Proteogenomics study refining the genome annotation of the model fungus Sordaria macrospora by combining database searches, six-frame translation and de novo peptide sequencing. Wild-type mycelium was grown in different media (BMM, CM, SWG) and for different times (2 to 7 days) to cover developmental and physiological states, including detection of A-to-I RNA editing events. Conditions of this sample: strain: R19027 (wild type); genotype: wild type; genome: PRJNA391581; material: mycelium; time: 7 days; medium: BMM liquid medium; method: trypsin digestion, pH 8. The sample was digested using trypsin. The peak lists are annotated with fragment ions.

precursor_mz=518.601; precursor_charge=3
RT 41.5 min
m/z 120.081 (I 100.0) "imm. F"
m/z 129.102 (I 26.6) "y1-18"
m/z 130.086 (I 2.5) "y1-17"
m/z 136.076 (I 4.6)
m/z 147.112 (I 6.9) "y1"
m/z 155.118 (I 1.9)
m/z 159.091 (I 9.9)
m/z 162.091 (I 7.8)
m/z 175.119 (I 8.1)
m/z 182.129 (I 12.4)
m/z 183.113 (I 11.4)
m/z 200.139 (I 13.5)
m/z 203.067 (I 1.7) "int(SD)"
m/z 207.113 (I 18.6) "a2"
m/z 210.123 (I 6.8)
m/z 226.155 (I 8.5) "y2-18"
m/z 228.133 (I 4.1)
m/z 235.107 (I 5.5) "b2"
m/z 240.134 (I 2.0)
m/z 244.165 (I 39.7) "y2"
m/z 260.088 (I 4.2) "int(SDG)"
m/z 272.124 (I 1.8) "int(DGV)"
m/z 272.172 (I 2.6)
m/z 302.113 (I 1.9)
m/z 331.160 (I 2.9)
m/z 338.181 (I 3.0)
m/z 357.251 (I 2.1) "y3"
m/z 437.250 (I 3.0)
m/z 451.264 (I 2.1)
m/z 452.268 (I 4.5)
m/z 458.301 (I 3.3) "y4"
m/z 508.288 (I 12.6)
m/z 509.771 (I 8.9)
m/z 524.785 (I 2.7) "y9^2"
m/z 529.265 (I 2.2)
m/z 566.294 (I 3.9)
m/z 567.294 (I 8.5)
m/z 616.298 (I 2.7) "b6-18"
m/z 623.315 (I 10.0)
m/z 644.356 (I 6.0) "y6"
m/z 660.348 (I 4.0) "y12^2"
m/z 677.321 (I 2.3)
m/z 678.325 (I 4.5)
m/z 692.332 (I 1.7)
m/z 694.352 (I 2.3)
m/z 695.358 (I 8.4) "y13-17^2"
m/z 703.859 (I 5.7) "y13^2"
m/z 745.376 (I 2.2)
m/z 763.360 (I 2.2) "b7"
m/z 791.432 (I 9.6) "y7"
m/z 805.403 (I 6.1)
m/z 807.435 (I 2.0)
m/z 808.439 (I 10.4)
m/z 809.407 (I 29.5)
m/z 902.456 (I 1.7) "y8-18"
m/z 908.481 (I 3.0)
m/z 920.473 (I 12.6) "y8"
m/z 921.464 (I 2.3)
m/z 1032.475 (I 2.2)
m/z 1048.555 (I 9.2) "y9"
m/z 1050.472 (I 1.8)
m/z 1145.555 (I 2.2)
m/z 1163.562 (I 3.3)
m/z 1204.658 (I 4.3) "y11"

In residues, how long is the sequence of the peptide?
Peptide length = 14 residues.

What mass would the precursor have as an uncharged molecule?
From (m/z − 1.00728) × 3 we get 1552.781 Da.

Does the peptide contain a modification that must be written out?
None to report.

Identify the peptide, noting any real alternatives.
FSDGVKEFGETLPK
Estimated confidence: 0.99

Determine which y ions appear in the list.
y1, y2, y3, y4, y6, y7, y8, y9, y11, y12 and y13.

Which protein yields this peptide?
FAD dependent oxidoreductase domain-containing protein (SMACR_02862, A0A8S8ZS38), residues 209 to 222.

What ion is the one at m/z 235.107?
What appears at m/z 235.107 is b2, namely the first 2 residues (FS), charge 1+.

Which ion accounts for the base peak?
Peak m/z 120.081 -> imm. F: the immonium ion of phenylalanine.